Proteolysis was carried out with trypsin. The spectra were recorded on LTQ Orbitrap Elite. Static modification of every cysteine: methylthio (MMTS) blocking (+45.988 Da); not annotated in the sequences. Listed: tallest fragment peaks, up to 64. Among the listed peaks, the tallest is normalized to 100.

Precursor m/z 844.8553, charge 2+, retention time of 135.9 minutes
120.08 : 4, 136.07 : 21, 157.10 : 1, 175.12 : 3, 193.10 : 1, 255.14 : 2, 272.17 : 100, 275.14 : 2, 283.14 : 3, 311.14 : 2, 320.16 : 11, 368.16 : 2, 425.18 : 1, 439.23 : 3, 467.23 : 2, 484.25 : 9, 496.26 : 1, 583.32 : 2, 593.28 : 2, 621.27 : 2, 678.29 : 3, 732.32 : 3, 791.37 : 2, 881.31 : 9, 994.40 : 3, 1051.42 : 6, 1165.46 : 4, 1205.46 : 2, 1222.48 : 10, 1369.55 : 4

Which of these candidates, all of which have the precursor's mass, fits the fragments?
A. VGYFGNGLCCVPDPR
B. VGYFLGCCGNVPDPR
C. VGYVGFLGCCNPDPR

A, namely VGYFGNGLCCVPDPR.

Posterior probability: 99%
Fragment ions:
175.12 y1
272.17 y2
484.25 y4
583.32 y5
732.32 y6
881.31 y7
994.40 y8
1051.42 y9
1165.46 y10
1222.48 y11
1369.55 y12
157.10 b2
320.16 b3
467.23 b4
1205.46 b11
255.14 y2-NH3
621.27 b6-NH3
678.29 b7-NH3
791.37 b8-NH3
439.23 a4
283.14 internal YF-CO
311.14 internal YF
368.16 internal GYF
425.18 internal GYFG
120.08 immonium F
136.07 immonium Y